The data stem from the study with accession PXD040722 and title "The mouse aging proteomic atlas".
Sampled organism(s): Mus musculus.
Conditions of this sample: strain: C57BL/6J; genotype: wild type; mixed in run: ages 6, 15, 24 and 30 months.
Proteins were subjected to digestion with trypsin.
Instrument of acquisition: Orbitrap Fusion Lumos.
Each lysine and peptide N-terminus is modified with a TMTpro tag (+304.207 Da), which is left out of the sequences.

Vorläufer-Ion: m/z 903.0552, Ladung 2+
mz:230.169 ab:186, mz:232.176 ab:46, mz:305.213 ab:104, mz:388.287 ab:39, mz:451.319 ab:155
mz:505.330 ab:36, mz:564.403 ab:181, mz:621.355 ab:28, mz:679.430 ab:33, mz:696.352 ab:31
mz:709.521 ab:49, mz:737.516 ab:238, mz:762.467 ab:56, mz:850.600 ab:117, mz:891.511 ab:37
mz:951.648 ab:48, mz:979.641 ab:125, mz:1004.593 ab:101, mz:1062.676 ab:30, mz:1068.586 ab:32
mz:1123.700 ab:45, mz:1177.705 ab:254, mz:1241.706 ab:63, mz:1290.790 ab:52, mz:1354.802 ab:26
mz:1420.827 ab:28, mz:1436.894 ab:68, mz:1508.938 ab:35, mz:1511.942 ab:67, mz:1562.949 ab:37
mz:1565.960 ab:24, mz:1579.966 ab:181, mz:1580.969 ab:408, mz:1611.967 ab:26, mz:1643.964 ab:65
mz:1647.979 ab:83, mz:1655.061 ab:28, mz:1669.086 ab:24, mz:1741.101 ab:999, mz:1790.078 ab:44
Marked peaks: 451.319 (y1 +K); 564.403 (y2 +L); 679.430 (y3 +D); 1068.586 (y6 +LEM[Oxidation]); 737.516 (b1 +K); 850.600 (b2 +L); 979.641 (b3 +E); 1241.706 (b5 +M[Oxidation]D); 621.355 (b5(2+)); 762.467 (y4-64); 891.511 (y5-64); 1004.593 (y6-64); 1062.676 (b4-64); 1177.705 (b5-64); 1290.790 (b6-64); 709.521 (a1); 951.648 (a3); 305.213 (tag ion)
Top candidate: KLEM[Oxidation]DLK
Confidence: 0.99
Chemical formula: C62[13C]21H144N12[15N]6O22S
Precursor error: +0.5 ppm
Matched intensity: 40%
Cleavages seen: 6 of 6
Source protein: Myosin-9 (Myh9, Q8VDD5)